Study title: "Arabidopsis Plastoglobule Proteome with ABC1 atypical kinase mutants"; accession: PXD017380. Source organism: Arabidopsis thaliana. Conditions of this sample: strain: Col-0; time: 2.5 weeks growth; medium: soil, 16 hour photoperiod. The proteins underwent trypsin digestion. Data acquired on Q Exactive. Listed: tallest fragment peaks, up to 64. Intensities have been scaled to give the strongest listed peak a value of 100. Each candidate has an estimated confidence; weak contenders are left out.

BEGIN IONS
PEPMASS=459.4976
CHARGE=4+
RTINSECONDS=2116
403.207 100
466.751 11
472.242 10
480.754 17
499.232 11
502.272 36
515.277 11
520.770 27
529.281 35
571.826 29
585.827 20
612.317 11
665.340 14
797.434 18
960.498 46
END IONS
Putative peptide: DVHFLK(+57.02)YPIYVGGNR
Posterior probability: 85%
Other possibilities: another sequence or form (15%)
Modified residues: carbamidomethylation on K6 | Molecular formula: C86H127N23O22 | Monoisotopic mass: 1833.9526 Da | Mass error: +4.7 ppm | Matched intensity: 87% | Backbone bonds with an ion: 8 of 14 | Precursor neutral mass: 1833.961 Da
Interpreted peaks: y4 403.207, y5 502.272, y6 665.340, b4 499.232, b5 612.317, b6 797.434, b7 960.498, b7²⁺ 480.754, b8²⁺ 529.281, b9²⁺ 585.827, b7-NH3²⁺ 472.242, b8-NH3²⁺ 520.770